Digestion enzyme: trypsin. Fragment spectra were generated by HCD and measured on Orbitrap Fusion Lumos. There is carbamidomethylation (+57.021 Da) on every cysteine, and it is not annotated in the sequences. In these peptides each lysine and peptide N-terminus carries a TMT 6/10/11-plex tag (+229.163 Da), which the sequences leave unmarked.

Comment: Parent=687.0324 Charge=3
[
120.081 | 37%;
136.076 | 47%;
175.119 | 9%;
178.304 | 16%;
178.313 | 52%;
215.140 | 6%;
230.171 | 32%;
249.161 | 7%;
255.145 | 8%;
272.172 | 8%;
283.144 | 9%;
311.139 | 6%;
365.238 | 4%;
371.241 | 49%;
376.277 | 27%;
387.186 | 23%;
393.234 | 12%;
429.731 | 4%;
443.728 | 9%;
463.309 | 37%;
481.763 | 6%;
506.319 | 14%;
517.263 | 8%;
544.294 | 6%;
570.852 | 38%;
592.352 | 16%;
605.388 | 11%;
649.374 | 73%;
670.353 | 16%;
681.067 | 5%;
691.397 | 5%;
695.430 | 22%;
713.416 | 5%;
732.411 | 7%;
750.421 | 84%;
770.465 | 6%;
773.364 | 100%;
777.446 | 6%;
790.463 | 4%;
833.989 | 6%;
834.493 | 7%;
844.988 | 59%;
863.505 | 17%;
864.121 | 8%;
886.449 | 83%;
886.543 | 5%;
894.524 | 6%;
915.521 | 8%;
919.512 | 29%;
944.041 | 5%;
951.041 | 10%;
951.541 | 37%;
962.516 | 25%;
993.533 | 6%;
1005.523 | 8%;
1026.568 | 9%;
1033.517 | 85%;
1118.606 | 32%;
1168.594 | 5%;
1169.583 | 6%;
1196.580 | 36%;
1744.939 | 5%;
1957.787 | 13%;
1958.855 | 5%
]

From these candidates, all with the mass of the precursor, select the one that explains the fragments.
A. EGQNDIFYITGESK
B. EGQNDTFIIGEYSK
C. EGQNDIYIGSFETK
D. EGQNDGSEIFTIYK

Answer: A, EGQNDIFYITGESK. For the b and y ions, the match counts are 12 for A, 4 for B, 4 for C and 3 for D.

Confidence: 0.99
Ions assigned:
| m/z | ion |
|---|---|
| 376.277 | y1 |
| 463.309 | y2 |
| 592.352 | y3 |
| 649.374 | y4 |
| 750.421 | y5 |
| 863.505 | y6 |
| 1026.568 | y7 |
| 544.294 | b3 |
| 773.364 | b5 |
| 886.449 | b6 |
| 1033.517 | b7 |
| 1196.580 | b8 |
| 732.411 | y5-18 |
| 1005.523 | a7 |
| 1168.594 | a8 |
| 215.140 | internal IT |
| 283.144 | internal FY-28 |
| 311.139 | internal FY |
| 120.081 | immonium F |
| 136.076 | immonium Y |
| 230.171 | tag ion |
Looks chimeric with: YLQGLDIKPSDVPR (3+, m/z 687.07): y1 175.119, y2 272.172, y3 371.241, b2 506.319, y6 670.353, b4 691.397, b6 919.512